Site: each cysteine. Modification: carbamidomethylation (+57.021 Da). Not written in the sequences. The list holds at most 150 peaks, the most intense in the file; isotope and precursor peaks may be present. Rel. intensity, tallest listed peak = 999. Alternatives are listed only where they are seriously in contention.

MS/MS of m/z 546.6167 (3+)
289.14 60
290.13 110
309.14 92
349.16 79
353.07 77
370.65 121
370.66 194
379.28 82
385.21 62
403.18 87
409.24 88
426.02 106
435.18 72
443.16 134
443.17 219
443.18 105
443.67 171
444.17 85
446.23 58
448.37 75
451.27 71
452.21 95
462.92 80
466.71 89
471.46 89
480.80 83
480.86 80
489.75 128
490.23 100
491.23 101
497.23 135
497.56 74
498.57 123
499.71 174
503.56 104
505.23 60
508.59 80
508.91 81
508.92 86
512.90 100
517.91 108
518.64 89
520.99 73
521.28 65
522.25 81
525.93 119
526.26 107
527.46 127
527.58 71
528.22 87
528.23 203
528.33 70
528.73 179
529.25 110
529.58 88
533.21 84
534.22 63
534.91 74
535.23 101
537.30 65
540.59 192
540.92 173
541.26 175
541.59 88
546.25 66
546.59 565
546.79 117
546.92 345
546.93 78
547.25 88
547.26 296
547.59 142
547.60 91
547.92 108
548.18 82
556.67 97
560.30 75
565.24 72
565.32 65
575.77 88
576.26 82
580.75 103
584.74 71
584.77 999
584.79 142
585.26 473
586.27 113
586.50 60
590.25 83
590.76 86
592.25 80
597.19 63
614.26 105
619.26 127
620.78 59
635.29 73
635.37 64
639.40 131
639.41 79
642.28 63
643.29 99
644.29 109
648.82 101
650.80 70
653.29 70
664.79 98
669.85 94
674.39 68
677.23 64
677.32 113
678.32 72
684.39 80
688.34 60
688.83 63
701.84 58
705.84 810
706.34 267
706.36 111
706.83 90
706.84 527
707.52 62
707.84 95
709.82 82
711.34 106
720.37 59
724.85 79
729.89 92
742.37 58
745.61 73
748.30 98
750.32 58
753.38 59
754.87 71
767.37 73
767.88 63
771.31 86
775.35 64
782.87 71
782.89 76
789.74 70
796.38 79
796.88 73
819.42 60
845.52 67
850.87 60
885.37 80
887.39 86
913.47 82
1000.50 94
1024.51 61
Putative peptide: NLK[+114.0429]LGIHEDSQNR
Confidence: confident, 99%
Chemical formula: C67H112N24O24
Explained intensity: 16%
Cleavages seen: 8 of 12
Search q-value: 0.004
Measured neutral mass: 1636.828 Da
Order taken from the database: N1-L2, D9-Q11, N12-R13
Fragment assignments:
  289.14 y2
  619.26 y5
  748.30 y6
  885.37 y7
  443.17 y7^2
  499.71 y8^2
  528.23 y9^2
  584.77 y10^2
  705.84 y11^2

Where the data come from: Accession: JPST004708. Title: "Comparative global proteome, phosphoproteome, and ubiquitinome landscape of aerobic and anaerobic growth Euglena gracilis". Species: Euglena gracilis. Sample conditions: strain: NIES-48; material: cells; treatment: anaerobic (sealed, dark, no shaking, 2 days); medium: nitrogen-free modified Cramer-Myers medium pH 3.5; extract: K-epsilon-GG ubiquitin remnant peptide enrichment; method: timsTOF HT, 60 min gradient, DDA. Enzyme used for proteolysis: trypsin. Fragment tolerance: 0.5 m/z.